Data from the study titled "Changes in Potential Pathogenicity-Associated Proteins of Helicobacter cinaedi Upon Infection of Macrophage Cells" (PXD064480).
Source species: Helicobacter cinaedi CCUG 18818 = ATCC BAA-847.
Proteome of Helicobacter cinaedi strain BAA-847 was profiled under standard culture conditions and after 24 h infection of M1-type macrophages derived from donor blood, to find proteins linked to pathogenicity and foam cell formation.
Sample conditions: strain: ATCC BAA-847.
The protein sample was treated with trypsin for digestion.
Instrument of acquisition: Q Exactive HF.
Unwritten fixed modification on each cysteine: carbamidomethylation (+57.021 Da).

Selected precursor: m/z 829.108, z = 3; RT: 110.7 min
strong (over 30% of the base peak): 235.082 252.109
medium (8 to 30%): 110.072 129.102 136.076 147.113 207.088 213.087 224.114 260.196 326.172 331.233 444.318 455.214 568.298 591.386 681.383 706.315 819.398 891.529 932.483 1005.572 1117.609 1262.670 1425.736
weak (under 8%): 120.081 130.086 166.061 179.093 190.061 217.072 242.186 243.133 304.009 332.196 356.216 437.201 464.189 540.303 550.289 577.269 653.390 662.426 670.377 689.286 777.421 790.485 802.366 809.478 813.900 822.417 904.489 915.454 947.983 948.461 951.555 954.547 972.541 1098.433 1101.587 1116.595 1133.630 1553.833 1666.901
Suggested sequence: NHPDIELLKYEQNTQAFLALK 0.99
Monoisotopic mass: 2484.3013 Da; Bond coverage: 18 of 20
Annotated peaks: y1 147.11 | y2 260.20 | y3 331.23 | y4 444.32 | y5 591.39 | y6 662.43 | y7 790.49 | y8 891.53 | y9 1005.57 | y10 1133.63 | y11 1262.67 | y12 1425.74 | y13 1553.83 | y13^2 777.42 | y14 1666.90 | y19^2 1117.61 | b2 252.11 | b4 464.19 | b5 577.27 | b6 706.32 | b7 819.40 | b8 932.48 | y1-18 129.10 | y1-17 130.09 | y2-18 242.19 | y10-17 1116.60 | b2-17 235.08 | b6-17 689.29 | b7-17 802.37 | b8-17 915.45 | a2 224.11 | a8 904.49 | internal-PD 213.09 | internal-IE 243.13 | internal-PDI 326.17 | internal-AFL 332.20 | internal-IEL 356.22 | internal-PDIE 455.21 | internal-PDIEL 568.30 | internal-PDIELL 681.38 | immonium H 110.07 | immonium F 120.08 | immonium Y 136.08